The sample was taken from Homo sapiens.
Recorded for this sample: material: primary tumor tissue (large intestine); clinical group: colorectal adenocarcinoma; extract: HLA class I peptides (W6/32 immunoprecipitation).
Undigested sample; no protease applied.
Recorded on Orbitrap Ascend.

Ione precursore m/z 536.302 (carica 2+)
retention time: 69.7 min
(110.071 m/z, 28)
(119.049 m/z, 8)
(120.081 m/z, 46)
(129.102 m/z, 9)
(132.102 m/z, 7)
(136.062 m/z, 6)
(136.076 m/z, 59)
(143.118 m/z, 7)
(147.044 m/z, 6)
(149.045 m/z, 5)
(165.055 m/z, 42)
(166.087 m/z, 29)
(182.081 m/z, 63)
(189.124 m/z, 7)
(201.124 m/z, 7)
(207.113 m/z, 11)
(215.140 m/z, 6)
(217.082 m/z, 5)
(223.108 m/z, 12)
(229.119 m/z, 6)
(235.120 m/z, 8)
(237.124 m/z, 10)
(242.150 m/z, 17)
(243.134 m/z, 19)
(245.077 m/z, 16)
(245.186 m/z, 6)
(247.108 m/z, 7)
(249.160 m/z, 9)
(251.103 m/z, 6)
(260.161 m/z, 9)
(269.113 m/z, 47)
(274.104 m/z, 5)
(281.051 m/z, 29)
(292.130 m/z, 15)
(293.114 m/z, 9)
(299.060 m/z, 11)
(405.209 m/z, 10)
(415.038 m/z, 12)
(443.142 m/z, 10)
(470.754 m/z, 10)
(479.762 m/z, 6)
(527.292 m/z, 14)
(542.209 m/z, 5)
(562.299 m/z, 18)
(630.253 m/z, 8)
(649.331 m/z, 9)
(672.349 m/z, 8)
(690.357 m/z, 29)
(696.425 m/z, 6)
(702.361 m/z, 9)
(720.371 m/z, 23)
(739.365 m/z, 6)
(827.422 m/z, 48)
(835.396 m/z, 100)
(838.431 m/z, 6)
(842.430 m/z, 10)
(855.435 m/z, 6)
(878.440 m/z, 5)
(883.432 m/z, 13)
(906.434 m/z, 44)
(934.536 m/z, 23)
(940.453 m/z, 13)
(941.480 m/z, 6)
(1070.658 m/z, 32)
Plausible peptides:
* LEYRQHLL (prob. 0.70)
* HPDVIQHLL (prob. 0.15)
The evidence is split between these peptides.
Neutral mass: 1070.589 Da
Marked peaks (top candidate): {"Imm-Y": 136.076, "b6+": 827.422, "b5+": 690.357, "Imm-H": 110.071, "b2+": 243.134, "b4+": 562.299, "precursor-H2O++": 527.292, "b6-H2O++": 405.209, "b7++": 470.754, "b5-H2O+": 672.349, "y1+": 132.102, "y7-NH3+": 941.480, "y7++": 479.762, "a2+": 215.140, "y2+": 245.186}